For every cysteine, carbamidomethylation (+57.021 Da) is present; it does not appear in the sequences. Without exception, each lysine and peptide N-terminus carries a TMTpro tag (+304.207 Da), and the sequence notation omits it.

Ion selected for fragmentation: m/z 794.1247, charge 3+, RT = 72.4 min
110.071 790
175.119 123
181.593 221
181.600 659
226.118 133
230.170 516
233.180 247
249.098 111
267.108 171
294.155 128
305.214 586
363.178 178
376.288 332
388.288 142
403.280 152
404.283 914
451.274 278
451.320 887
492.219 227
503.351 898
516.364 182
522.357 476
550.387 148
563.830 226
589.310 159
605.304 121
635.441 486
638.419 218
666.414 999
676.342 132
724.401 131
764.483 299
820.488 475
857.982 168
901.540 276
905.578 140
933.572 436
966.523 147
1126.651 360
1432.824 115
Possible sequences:
1) VVYPGLPSHPQHELAK: 0.99
PTMs: only the fixed ones | Molecular formula: C98[13C]14H176N24[15N]4O28 | Mass error: -1.6 ppm | Intensity explained: 79% | Cleavages seen: 11 of 15 | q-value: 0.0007 | Protein: Cystathionine gamma-lyase (Cth, Q8VCN5) | Protein's organism: Mus musculus | Stretches of unproven order: P4-G5, P7-H9, P10-Q11
What each peak is: 110.071 imm. H | 226.118 internal-PQ | 249.098 internal-HE-H2O | 267.108 internal-HE | 305.214 tag ion | 363.178 internal-HPQ | 376.288 a1 | 404.283 b1 | 451.274 y5^2+ | 451.320 y1 | 492.219 internal-PQHE | 503.351 b2 | 522.357 y2 | 563.830 y7^2+ | 589.310 internal-PGLPSH | 605.304 internal-PQHEL | 635.441 y3 | 638.419 a3 | 666.414 b3 | 676.342 internal-PQHELA | 724.401 y10^2+ | 764.483 y4 | 820.488 b5 | 857.982 y13^2+ | 901.540 y5 | 905.578 a6 | 933.572 b6 | 1126.651 y7

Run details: Taxonomy: Mus musculus. Recorded for this sample: material: liver; mixed channels: liver from 8 mouse strains (129S1/SvImJ, A/J, C57BL/6J, CAST/EiJ, NOD/ShiLtJ, NZO/HlLtJ, PWK/PhJ, WSB/EiJ). The enzyme used for digestion was trypsin. Acquisition: HCD on Orbitrap Eclipse.